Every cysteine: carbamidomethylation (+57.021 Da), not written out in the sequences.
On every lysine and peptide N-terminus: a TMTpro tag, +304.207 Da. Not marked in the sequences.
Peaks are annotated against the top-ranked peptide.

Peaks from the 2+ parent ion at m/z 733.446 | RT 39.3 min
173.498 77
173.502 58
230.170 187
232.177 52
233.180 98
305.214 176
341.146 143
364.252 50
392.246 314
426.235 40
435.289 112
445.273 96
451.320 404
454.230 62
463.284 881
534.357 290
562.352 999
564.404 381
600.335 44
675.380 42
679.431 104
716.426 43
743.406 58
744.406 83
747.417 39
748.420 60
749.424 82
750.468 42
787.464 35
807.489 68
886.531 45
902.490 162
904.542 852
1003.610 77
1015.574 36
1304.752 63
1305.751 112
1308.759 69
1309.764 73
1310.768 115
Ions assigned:
451.320 → y1
564.404 → y2
679.431 → y3
807.489 → y4
904.542 → y5
392.246 → b1
562.352 → b3
787.464 → b5
902.490 → b6
1015.574 → b7
886.531 → y5-H2O
364.252 → a1
534.357 → a3
341.146 → internal PQD
454.230 → internal PQDL
305.214 → tag ion
Top candidate: SLGPQDLK (prob. 0.98)
Mods: only the fixed ones; Formula: C53[13C]14H114N12[15N]4O19; Monoisotopic mass: 1464.8797 Da; Explained intensity: 61%; Cleavages seen: 6 of 7; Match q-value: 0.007; Protein: 190 kDa ankyrin isoform (O88521); Location: 877-884; Precursor neutral mass: 1464.877 Da

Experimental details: The material is from Rattus norvegicus. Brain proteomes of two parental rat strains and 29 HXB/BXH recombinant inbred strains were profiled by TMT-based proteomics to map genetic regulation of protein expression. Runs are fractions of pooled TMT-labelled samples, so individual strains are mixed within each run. Sample details: material: whole brain. Enzyme used for proteolysis: trypsin. Spectra from Orbitrap Fusion, fragmentation method HCD.